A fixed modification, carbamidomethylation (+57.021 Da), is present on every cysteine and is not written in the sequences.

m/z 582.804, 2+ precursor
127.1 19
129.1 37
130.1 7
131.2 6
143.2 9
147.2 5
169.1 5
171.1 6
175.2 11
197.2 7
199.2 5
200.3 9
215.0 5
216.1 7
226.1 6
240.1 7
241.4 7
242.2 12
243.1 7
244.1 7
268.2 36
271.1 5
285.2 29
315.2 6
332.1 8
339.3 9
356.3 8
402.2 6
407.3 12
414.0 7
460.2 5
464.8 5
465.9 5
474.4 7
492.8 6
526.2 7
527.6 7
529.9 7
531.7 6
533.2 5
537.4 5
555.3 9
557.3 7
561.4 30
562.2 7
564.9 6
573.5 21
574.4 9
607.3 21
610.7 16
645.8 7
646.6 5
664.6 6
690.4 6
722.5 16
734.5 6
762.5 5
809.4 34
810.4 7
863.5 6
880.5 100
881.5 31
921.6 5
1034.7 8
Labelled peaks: [(147.2, "y1"), (332.1, "y3"), (460.2, "y4"), (607.3, "y5"), (722.5, "y6"), (809.4, "y7"), (880.5, "y8"), (285.2, "b2"), (356.3, "b3"), (129.1, "y1-H2O"), (315.2, "y3-NH3"), (863.5, "y8-NH3"), (268.2, "b2-NH3"), (339.3, "b3-NH3"), (810.4, "y7+i"), (881.5, "y8+i")]
Call: LK[Carbamyl]ASDFQNAK (0.85)
PTMs: carbamylation on K2
Molecular formula: C50H81N15O17
Calculated mass: 1163.5935 Da
Backbone bonds with an ion: 7 of 9
Neutral mass: 1163.593 Da

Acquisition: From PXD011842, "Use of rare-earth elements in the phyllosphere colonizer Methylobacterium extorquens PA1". The sample is from Methylorubrum extorquens PA1. The proteins were cleaved with trypsin. Acquired on Orbitrap Fusion with HCD. MS2 resolution: low (0.5 m/z tolerance).